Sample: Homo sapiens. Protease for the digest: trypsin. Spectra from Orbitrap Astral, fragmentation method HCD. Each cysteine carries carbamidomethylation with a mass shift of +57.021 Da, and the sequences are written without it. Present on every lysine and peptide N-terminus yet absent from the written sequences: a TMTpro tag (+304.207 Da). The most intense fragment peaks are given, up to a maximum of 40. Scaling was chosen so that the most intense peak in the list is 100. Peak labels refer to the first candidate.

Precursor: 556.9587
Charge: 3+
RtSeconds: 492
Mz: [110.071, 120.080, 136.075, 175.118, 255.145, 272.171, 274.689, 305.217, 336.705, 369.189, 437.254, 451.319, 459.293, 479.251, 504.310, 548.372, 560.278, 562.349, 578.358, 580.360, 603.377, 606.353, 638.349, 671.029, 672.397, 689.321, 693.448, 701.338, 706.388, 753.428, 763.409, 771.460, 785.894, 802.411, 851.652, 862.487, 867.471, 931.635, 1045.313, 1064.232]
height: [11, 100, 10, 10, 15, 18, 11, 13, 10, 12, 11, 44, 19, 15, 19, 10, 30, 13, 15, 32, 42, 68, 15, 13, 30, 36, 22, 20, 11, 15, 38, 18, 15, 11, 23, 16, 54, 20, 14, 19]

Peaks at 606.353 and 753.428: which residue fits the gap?
A difference of 147.075 is observed; it matches phenylalanine (F), residue mass 147.068.

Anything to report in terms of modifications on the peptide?
No.

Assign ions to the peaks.
y1 +R = 175.118 | y2 +P = 272.171 | y5 +SSN = 560.278 | y6 +E = 689.321 | y7 +L = 802.411 | b2 +PG = 459.293 | b3 +F = 606.353 | b4 +F = 753.428 | b5 +N = 867.471 | y2-NH3 = 255.145 | y3-NH3 = 369.189 | a3 = 578.358 | immonium F = 120.080 | tag ion = 305.217

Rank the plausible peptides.
PGFFNLESSNPR (prob. 99%)

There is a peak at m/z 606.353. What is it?
m/z 606.353 is identified as b3, representing the first 3 residues (PGF), charge 1+.